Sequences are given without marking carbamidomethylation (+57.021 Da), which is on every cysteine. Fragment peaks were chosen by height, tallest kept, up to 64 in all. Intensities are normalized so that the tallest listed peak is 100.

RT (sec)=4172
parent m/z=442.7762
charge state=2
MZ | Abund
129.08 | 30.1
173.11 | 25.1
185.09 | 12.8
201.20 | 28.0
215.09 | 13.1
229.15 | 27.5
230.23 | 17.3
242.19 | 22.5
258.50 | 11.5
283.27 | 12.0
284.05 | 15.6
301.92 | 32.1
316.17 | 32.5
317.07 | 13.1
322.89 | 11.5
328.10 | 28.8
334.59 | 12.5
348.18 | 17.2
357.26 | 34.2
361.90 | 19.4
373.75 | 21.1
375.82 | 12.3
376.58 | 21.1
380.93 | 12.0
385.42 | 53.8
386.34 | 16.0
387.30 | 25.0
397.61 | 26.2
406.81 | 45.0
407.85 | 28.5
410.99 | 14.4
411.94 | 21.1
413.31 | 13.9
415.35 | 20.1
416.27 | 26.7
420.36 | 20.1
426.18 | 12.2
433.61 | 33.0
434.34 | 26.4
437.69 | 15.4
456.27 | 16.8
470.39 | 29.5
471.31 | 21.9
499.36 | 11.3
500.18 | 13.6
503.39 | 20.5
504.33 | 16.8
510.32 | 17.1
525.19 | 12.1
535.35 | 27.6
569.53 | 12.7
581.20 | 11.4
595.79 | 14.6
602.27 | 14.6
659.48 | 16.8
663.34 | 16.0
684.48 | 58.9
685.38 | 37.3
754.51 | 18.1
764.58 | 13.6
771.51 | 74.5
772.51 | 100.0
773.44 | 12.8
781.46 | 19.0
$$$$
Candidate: LSDVLKPL [high]
Mods: none; Mass error: -0.0 ppm; Cleavages seen: 6 of 7; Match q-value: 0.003; Source protein: Symplekin (SYMPK, Q92797); Residues: 546-553; Taxon: Homo sapiens; Observed mass: 883.538 Da; Termini: one end was not made by the enzyme
Identified fragments:
m/z 173.11: a(2)
m/z 201.20: b(2)
m/z 229.15: y(2)
m/z 316.17: b(3)
m/z 357.26: y(3)
m/z 415.35: b(4)
m/z 433.61: prec-18^2+
m/z 470.39: y(4)
m/z 510.32: b(5)-18
m/z 569.53: y(5)
m/z 684.48: y(6)
m/z 754.51: y(7)-17
m/z 771.51: y(7)

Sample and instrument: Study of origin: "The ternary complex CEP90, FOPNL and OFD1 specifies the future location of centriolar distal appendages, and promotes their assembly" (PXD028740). The specimen is from Homo sapiens. The proteins were cleaved with trypsin. Mass spectrometer Orbitrap Fusion, fragmentation CID. Fragment tolerance: 0.5 m/z.